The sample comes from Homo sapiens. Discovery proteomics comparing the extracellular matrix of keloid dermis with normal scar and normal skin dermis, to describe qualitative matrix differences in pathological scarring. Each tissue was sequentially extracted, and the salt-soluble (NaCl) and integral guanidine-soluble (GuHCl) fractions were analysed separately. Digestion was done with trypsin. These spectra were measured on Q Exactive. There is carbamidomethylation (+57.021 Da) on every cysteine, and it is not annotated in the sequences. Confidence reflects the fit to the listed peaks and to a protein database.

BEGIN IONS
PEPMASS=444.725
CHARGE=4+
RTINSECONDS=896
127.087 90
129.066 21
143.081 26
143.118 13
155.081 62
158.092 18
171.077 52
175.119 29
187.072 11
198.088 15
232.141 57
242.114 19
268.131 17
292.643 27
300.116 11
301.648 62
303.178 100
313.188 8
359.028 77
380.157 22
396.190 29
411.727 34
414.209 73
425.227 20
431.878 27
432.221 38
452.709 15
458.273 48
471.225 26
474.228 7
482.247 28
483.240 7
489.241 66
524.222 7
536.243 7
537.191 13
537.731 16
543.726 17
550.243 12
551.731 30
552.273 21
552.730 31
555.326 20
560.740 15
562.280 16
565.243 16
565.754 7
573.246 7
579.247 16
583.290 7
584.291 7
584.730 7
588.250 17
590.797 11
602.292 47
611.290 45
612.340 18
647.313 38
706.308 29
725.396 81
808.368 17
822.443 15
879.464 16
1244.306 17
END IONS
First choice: RGPNGEAGSAGPP(ox)GPP(ox)GLR
Confidence: 75%
Runners-up: anything else - 25%
Observed mass: 1774.871 Da
Peaks accounted for: y1-NH3 = 158.092 | y1 = 175.119 | internal GPP(ox) = 268.131 | y8++ = 411.727 | b4 = 425.227 | y4 = 458.273 | b5 = 482.247 | y5 = 555.326 | a6 = 583.290 | b6 = 611.290 | y6 = 612.340 | y7 = 725.396 | b9-H2O = 808.368 | y8 = 822.443 | y9 = 879.464